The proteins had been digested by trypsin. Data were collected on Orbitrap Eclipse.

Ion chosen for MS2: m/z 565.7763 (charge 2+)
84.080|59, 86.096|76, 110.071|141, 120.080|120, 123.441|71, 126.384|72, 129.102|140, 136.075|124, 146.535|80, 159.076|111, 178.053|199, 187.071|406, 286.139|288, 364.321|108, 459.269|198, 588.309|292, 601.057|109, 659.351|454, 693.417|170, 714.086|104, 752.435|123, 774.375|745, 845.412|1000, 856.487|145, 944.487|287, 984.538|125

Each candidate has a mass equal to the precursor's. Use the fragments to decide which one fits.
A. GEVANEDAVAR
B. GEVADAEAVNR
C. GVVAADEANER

B, which is GEVADAEAVNR.

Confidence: secure, 99%
Labelled peaks: a2 at 159.076, b2 at 187.071, b3 at 286.139, y4 at 459.269, y5 at 588.309, y6 at 659.351, y7 at 774.375, y8 at 845.412, y9 at 944.487